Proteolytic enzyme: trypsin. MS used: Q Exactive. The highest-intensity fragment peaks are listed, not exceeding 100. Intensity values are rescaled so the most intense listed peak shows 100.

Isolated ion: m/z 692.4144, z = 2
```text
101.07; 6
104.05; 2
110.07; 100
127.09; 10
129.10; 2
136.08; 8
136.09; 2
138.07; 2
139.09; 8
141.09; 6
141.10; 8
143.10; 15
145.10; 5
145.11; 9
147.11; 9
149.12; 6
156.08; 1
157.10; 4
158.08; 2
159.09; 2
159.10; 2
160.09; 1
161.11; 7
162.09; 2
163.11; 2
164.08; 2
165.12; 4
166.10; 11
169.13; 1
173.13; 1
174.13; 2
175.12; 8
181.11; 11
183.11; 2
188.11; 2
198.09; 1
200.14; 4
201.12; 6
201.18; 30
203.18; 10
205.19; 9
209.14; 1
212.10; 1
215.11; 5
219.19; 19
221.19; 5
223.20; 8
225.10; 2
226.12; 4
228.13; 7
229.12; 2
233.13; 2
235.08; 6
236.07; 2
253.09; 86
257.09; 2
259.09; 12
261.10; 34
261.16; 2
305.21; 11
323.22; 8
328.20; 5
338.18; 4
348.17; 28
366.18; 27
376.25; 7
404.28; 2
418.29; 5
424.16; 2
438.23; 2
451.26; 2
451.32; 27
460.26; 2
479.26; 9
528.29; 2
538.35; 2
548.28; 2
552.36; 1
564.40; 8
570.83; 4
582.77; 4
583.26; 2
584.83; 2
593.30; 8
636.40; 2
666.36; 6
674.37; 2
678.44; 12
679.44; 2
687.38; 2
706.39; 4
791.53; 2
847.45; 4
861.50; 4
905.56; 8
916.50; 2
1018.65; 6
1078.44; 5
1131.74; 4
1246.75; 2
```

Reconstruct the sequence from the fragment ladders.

A precursor at m/z 692.4144 with charge 2+ means a neutral mass of 1382.814 Da.

y ions: C-terminus first, starting mass water plus a proton (19.018):
y1 451.32: +432.30 = K(+304.21)
y2 564.40: +113.08 = L/I
y3 678.44: +114.04 = N
y4 791.53: +113.09 = L/I
y5 905.56: +114.03 = N
y6 1018.65: +113.09 = L/I
y7 1131.74: +113.09 = L/I
Delta (MH+ - last y): 252.08 = a mass that would fit D + H

Take a proton (1.007) as the start and read the b series from the N-terminus:
b2 253.09: +252.08 = a mass that would fit D + H
b3 366.18: +113.09 = L/I
b4 479.26: +113.08 = L/I
b5 593.30: +114.04 = N
b6 706.39: +113.09 = L/I
Gap between the last b ion and the whole peptide (MH+, less water): 659.42 = residues left unassigned

These singly charged ions give only part of the sequence: [252.08]LLNLNLK[+304.2054]. I and L are not distinguished.

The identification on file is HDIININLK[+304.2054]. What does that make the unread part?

HD weighs 252.086, for the gap of 252.08.
Calculated mass 1382.819 Da; observed 1382.814 Da.

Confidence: almost certain
Fragment annotation: y1 (451.32), y2 (564.40), y3 (678.44), y4 (791.53), y5 (905.56), y6 (1018.65), y7 (1131.74), y8 (1246.75), b2 (253.09), b3 (366.18), b4 (479.26), b5 (593.30), b6 (706.39), b2-H2O (235.08), b3-H2O (348.17), a2 (225.10), a3 (338.18), a4 (451.26), IN-CO internal (200.14), DI-CO internal (201.12), IN internal (228.13), DI internal (229.12), imm. H (110.07)